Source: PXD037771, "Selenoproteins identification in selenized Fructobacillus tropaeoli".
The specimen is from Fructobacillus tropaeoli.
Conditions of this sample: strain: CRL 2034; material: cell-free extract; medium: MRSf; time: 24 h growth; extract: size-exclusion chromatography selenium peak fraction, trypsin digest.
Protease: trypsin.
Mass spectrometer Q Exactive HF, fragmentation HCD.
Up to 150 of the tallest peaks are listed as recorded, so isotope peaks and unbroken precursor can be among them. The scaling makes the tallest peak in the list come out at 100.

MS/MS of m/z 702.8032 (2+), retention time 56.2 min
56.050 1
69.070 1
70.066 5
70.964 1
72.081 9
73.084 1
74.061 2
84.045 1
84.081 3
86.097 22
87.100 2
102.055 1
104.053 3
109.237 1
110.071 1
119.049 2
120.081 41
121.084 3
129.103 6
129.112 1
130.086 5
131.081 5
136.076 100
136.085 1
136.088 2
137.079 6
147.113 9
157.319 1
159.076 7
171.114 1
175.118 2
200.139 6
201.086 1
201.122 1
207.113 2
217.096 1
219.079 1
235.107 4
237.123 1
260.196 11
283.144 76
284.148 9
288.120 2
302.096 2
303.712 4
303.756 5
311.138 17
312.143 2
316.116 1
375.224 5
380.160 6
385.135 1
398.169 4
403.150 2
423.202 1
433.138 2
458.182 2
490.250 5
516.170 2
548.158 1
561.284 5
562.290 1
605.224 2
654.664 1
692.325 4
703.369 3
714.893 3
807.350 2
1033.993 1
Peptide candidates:
  YFSAEDMADDLK (99%)
Elemental formula: C61H89N13O23S
Mass error: +0.2 ppm
Explained intensity: 84%
Bond coverage: 9 of 11
Precursor neutral mass: 1403.592 Da
Order not shown by the fragments: Y1-F2, A4-E5
Marked peaks:
mz,ion
147.11,y1+ +K
260.20,y2+ +L
375.22,y3+ +D
490.25,y4+ +D
561.28,y5+ +A
692.33,y6+ +M
807.35,y7+ +D
311.14,b2+ +YF
398.17,b3+ +S
129.10,y1-H2O+
130.09,y1-NH3+
380.16,b3-H2O+
283.14,a2+
131.08,int(SA-CO)
159.08,int(SA)
201.09,int(AE)
207.11,int(FS-CO)
217.10,int(FS-H2O)
235.11,int(FS)
288.12,int(SAE)
302.10,int(ADD)
433.14,int(DMAD)
84.05,imm. E-H2O
84.08,imm. K-NH3
86.10,imm. L/I
102.06,imm. E
104.05,imm. M
120.08,imm. F
136.08,imm. Y
87.10,imm. L/I iso1
121.08,imm. F iso1
137.08,imm. Y iso1
284.15,a2+ iso1
312.14,b2+ iso1
562.29,y5+ iso1